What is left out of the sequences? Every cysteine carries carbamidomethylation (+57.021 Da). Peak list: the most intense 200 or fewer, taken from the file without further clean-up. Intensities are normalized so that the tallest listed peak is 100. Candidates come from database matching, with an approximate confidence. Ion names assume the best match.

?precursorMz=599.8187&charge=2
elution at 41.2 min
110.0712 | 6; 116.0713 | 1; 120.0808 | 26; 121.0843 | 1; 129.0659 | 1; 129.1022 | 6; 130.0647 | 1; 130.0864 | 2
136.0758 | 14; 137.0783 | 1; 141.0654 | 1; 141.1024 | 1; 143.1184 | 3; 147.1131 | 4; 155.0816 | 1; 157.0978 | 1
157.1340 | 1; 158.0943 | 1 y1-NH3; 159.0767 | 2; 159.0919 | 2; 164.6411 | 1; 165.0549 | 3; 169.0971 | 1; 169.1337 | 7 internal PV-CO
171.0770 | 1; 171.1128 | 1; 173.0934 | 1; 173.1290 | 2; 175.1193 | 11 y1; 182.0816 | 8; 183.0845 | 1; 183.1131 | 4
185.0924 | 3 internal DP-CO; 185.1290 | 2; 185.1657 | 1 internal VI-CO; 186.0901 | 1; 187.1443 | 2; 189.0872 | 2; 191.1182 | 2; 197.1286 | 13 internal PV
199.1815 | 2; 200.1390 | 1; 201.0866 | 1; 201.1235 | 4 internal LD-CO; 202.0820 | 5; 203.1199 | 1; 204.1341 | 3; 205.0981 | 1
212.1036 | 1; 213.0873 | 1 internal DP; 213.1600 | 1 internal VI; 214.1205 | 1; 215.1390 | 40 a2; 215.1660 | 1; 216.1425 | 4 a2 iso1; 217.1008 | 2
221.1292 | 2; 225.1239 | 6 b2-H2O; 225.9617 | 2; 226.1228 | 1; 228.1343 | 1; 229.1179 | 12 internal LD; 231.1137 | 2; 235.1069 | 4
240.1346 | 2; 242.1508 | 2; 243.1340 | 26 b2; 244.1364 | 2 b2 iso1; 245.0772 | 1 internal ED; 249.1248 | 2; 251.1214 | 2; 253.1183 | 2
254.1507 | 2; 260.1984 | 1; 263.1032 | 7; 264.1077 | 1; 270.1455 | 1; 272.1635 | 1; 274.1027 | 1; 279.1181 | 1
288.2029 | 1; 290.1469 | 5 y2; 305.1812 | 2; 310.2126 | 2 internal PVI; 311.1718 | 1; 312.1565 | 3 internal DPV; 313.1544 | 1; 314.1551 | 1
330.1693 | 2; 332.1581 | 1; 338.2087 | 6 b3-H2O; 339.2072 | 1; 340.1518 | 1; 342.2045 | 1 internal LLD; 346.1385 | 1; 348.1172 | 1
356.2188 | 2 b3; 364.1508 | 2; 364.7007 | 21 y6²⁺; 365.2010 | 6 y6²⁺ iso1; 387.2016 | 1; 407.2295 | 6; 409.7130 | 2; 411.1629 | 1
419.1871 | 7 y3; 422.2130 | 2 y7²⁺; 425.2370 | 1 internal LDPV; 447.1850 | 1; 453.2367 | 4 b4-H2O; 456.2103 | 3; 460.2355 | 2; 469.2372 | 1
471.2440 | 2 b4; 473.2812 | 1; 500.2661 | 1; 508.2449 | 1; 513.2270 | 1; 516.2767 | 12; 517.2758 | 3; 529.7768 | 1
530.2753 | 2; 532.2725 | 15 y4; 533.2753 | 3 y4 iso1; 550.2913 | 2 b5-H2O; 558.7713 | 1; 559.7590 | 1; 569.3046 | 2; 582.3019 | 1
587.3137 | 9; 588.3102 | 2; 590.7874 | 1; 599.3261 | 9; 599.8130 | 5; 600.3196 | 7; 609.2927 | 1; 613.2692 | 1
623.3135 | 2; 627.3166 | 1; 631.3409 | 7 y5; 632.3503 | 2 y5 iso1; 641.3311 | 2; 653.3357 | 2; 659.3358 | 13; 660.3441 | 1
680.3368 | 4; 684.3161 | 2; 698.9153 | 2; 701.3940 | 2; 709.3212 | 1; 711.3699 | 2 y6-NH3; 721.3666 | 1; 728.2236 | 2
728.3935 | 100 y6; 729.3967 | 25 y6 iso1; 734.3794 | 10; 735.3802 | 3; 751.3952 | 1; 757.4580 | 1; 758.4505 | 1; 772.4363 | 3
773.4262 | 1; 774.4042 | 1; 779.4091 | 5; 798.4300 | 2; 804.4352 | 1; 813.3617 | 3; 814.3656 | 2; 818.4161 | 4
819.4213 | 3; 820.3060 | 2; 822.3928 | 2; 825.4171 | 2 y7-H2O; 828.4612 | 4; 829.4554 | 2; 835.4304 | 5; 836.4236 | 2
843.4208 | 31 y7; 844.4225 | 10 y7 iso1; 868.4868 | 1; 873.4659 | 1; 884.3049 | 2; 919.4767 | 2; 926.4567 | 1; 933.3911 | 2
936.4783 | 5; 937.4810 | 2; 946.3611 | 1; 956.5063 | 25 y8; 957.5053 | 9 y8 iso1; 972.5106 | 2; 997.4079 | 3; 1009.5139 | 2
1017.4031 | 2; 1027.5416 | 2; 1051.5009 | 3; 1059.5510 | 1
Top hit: ELLDPVIEDR
Confidence: near certain
Lower-ranked matches: none found
Formula: C52H87N13O19; Calculated mass: 1197.6241 Da; Bonds covered: 8 of 9; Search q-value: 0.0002; Precursor neutral mass: 1197.623 Da

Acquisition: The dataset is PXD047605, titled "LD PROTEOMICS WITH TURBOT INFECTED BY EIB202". The sample under study is from Scophthalmus maximus. Experimental condition: material: liver lipid droplets; time: 48 hours post-injection; treatment: PBS injection (control). Protease: trypsin. Acquisition: HCD on Q Exactive HF.